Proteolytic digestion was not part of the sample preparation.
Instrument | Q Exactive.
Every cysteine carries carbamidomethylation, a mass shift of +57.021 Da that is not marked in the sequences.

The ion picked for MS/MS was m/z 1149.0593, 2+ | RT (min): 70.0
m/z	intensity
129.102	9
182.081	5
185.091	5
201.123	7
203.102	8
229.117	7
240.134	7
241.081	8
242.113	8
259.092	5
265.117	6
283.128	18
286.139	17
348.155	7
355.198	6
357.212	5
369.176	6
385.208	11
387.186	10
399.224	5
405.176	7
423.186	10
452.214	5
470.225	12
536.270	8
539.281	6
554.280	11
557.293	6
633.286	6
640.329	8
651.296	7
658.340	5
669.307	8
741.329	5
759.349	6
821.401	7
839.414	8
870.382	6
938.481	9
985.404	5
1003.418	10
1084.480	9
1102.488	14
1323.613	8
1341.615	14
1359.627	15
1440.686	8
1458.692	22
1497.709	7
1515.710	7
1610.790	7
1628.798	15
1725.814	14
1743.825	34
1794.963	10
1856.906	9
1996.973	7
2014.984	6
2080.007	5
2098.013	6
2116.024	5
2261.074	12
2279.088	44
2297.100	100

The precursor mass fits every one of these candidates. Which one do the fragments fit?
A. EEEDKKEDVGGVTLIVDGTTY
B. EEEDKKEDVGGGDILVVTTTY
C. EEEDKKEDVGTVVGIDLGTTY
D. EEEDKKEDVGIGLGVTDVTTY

It is C, EEEDKKEDVGTVVGIDLGTTY.

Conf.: secure, 99%
Peak labels:
2297.100	precursor
1743.825	b16
1458.692	b13
283.128	y2
286.139	int(GID)
1628.798	b15
1359.627	b12
1341.615	b12-18
1725.814	b16-18
1102.488	b9
554.280	y5
385.208	int(VGID)
387.186	int(DLGT)
423.186	y4-18
1003.418	b8
1084.480	b9-18
938.481	y9
1856.906	b17
203.102	int(TT)
241.081	b2-18
669.307	y6
1440.686	b13-18
536.270	y5-18
839.414	y8
229.117	int(ID)
1515.710	b14
1497.709	b14-18
1610.790	b15-18
201.123	int(TV)
821.401	y8-18
651.296	y6-18
1996.973	b19-18
759.349	b6
2098.013	b20-18
265.117	y2-18
870.382	b7-18
2014.984	b19
182.081	y1
185.091	int(TT-18)
259.092	b2
2116.024	b20
985.404	b8-18
357.212	int(VGTV)
399.224	int(GIDL)